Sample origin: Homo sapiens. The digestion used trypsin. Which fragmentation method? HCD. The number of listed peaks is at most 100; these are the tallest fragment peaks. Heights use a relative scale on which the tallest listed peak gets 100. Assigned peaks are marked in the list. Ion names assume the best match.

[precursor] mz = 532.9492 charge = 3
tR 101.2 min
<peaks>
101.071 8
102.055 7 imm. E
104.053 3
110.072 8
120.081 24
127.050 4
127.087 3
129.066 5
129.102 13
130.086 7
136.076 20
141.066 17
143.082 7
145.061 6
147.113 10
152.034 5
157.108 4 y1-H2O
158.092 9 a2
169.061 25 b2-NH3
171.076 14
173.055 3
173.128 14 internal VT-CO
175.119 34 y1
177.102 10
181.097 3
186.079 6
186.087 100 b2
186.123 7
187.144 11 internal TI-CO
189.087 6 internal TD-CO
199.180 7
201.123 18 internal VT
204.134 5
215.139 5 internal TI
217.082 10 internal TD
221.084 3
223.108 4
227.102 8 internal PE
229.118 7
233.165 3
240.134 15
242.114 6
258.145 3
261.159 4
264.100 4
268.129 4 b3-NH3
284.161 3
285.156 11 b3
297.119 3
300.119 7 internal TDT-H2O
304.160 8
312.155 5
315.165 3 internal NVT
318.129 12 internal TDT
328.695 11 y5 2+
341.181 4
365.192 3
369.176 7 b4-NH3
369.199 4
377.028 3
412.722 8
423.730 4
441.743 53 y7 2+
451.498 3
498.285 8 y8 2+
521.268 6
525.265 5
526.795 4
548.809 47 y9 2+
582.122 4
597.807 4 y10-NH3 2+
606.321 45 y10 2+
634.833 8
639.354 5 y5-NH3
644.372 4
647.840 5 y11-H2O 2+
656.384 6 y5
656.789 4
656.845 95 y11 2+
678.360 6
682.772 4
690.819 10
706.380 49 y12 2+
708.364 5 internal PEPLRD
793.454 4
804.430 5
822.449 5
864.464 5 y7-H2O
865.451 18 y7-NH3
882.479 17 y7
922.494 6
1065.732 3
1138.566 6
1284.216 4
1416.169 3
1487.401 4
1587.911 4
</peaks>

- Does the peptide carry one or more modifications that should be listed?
  No, nothing to report.

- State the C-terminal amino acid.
  The residue is arginine (R).

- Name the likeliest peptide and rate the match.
  #1 ANVTDTIPEPLRDR (99%)